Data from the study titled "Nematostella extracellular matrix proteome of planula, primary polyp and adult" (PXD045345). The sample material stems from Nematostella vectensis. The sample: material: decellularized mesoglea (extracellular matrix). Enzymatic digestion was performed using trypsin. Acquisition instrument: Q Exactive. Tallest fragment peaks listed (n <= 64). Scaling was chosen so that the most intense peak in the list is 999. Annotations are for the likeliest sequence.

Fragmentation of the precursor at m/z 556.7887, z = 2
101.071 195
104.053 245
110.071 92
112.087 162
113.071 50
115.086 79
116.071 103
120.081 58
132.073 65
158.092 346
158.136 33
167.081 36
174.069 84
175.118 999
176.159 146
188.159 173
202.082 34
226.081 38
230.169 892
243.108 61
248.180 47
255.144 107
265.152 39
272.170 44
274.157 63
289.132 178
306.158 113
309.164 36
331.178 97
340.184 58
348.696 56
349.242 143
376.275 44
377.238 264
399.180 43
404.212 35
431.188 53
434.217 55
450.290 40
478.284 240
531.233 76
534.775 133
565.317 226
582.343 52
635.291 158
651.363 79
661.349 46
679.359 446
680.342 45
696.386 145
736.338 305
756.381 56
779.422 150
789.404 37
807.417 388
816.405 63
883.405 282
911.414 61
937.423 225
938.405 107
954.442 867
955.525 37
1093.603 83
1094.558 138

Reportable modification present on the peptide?
Yes. Reportable: a TMT 6/10/11-plex tag on the N-terminus.

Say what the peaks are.
mz,ion
101.071,imm. Q
104.053,imm. M
112.087,imm. R-NH3
120.081,imm. F
158.092,y1-NH3
175.118,y1
202.082,int SN
230.169,intact tag
243.108,int NQ
289.132,y2-NH3
306.158,y2
349.242,a1
377.238,b1
431.188,int TSNQ
434.217,y3
450.290,a2
478.284,b2
531.233,y4-NH3
565.317,b3
635.291,y5
651.363,a4
661.349,b4-H2O
679.359,b4
736.338,y6
779.422,a5
789.404,b5-H2O
807.417,b5

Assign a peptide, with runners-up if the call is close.
1. [TMT6plex]-FTSNQMR (confidence 0.99)

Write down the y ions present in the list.
y1, y2, y3, y5 and y6.

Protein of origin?
Cilia- and flagella-associated protein 43 (NEMVEDRAFT_v1g165021, A7S0R4), residues 181 to 187.

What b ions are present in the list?
b1, b2, b3, b4 and b5.

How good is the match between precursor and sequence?
The calculated m/z comes out at 556.7896, for an error of -1.7 ppm.